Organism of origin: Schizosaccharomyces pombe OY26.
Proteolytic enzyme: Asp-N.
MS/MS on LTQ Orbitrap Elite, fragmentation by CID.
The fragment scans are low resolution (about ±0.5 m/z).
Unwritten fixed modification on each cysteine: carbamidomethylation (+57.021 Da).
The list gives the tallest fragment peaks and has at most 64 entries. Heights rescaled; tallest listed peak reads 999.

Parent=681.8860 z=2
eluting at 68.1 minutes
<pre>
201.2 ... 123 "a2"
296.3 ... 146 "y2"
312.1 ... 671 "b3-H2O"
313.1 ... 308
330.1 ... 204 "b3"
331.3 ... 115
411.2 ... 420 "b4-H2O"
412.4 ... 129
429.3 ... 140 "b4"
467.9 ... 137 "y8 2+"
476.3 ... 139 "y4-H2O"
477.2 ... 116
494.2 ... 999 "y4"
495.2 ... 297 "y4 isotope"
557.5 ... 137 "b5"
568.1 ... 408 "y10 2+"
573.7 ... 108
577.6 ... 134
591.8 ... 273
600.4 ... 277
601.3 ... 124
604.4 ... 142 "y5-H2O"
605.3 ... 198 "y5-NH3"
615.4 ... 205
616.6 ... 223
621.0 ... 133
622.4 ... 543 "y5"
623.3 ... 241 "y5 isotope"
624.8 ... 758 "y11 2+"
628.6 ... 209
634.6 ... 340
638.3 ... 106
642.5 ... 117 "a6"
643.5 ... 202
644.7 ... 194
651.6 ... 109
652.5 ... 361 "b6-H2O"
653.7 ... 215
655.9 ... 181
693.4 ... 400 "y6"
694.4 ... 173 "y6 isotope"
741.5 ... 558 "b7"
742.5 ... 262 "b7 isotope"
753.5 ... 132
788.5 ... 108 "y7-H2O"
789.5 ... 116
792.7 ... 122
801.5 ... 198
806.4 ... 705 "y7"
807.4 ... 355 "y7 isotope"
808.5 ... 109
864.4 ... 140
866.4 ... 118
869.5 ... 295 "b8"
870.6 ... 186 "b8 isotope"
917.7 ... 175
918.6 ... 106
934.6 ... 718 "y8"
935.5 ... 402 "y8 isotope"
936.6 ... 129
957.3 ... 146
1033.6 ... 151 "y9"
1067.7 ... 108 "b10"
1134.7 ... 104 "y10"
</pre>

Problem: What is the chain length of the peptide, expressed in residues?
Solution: 12 residues in total.

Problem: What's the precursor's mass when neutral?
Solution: Applying (m/z − 1.00728) × 2 yields 1361.757 Da.

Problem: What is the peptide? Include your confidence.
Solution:
1. DLTVKLAKPTNY (99%)

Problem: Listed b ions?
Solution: b3, b4, b5, b7, b8 and b10.

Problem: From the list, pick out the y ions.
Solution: y2, y4, y5, y6, y7, y8, y9, y10 and y11.

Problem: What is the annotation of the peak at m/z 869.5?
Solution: Peak at m/z 869.5, assigned b8: the first 8 residues (DLTVKLAK), charge 1+.